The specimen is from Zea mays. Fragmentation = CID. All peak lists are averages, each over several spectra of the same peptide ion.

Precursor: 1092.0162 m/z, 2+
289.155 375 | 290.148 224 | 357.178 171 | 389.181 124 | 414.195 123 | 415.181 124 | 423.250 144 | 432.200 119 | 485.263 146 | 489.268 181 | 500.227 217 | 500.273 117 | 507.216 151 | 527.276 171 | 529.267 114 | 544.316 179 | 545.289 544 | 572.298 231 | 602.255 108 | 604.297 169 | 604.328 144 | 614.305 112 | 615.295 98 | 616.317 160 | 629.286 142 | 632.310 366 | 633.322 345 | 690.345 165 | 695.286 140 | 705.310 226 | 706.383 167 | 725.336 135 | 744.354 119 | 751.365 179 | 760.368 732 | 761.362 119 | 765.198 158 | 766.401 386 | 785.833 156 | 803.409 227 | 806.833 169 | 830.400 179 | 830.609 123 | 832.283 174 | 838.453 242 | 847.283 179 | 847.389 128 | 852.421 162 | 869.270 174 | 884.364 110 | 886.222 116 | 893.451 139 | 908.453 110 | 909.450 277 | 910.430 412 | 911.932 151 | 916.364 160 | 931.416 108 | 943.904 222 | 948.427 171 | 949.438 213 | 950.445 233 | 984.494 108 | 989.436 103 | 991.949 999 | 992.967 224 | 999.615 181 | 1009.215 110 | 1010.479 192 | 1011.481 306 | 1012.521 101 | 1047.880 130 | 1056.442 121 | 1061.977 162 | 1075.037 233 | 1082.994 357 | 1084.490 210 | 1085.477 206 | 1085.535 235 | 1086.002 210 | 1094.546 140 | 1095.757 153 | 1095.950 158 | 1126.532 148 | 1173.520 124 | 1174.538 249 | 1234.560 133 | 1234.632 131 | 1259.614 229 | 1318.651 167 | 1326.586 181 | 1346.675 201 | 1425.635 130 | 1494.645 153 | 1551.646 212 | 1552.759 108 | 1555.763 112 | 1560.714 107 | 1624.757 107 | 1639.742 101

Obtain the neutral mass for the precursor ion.
2182.018 Da [(m/z − 1.00728) × 2].

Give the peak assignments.
289.155 -> y2, 357.178 -> b4-H2O, 414.195 -> b5-H2O, 432.200 -> b5, 489.268 -> y4, 527.276 -> b6-H2O, 545.289 -> b6, 604.297 -> y5, 604.328 -> a7, 614.305 -> b7-H2O, 632.310 -> b7, 751.365 -> y6, 760.368 -> b9, 761.362 -> b9 iso1, 847.389 -> b10, 852.421 -> y7, 909.450 -> y8, 948.427 -> y18 2+, 991.949 -> y19 2+, 1010.479 -> b11, 1082.994 -> parent-H2O 2+, 1173.520 -> b12, 1494.645 -> y13, 1551.646 -> y14

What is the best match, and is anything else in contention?
TVSSGISGASYYTGTFN[Deamidated]TVNR
How sure: 98%

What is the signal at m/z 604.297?
m/z: 604.297 | Ion: y5 | Description: the last 5 residues (NTVNR), charge 1+

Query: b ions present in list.
b5, b6, b7, b9, b10, b11 and b12.

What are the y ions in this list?
y2, y4, y5, y6, y7, y8, y13, y14, y18 and y19.